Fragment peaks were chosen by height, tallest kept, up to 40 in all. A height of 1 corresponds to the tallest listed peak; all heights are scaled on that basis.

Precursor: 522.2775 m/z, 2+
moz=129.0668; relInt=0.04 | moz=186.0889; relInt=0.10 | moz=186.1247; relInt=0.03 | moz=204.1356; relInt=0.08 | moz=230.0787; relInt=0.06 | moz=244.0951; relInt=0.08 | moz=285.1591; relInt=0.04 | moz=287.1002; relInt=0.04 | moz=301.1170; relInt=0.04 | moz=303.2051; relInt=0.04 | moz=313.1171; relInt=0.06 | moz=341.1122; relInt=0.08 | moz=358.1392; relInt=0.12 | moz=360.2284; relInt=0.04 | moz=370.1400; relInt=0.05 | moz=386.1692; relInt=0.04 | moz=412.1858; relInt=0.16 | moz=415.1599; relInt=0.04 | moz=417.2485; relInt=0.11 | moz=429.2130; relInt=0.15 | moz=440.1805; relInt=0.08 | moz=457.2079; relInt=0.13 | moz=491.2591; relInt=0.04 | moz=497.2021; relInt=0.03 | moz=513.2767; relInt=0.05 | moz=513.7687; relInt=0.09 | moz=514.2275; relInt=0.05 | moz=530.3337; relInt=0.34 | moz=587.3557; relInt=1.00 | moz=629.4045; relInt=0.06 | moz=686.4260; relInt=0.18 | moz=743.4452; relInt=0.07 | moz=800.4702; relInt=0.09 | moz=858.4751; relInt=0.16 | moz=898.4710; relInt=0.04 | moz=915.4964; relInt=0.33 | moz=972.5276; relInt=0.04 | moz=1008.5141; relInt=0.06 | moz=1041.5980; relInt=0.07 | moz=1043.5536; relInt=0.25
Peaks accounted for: no assignments
Proposed peptide: no reliable match

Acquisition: Sample organism: Diplonema papillatum. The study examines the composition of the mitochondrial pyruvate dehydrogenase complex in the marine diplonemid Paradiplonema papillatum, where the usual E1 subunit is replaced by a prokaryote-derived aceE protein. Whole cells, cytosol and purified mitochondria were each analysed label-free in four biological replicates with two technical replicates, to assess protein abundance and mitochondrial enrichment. Recorded for this sample: strain: ATCC 50162; material: cells; medium: ocean salt medium with 1% horse serum and 0.04% yeast extract; time: late exponential phase. Protein digestion was performed with trypsin. Data acquired on LTQ Orbitrap Elite. Note that fragments of known charge are reported as if singly charged.